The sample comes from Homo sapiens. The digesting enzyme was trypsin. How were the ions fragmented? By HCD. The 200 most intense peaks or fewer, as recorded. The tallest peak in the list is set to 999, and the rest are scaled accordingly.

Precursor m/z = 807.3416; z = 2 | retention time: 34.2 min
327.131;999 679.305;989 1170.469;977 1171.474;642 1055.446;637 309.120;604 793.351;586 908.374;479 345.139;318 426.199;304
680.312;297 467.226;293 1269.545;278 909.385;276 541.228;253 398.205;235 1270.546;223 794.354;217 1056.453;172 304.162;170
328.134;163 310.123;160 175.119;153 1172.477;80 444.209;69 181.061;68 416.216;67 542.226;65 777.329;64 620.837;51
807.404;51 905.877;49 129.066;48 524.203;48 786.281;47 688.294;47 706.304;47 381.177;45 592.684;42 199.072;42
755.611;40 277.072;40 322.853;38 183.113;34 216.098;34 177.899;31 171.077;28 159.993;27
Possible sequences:
1. Q[Deamidated]SQVDFDNPDYER 55%
2. QSQ[Deamidated]VDFDNPDYER 45%
The doubt is over which residue is modified.
Measured neutral mass: 1612.669 Da
Fragment annotation for the leading candidate: 175.119 = y1+, 199.072 = b2-H2O+, 216.098 = internal-SQ, 304.162 = y2+, 327.131 = b3-H2O+, 328.134 = b3-H2O+ 13C, 345.139 = b3+, 416.216 = a4+, 426.199 = b4-H2O+, 444.209 = b4+, 467.226 = y3+, 541.228 = b5-H2O+, 542.226 = b5-H2O+ 13C, 679.305 = y5+, 680.312 = y5+ 13C, 688.294 = b6-H2O+, 706.304 = b6+, 793.351 = y6+, 794.354 = y6+ 13C, 908.374 = y7+, 909.385 = y7+ 13C, 1055.446 = y8+, 1056.453 = y8+ 13C, 1170.469 = y9+, 1171.474 = y9+ 13C, 1172.477 = y9+ 13C2, 1269.545 = y10+, 1270.546 = y10+ 13C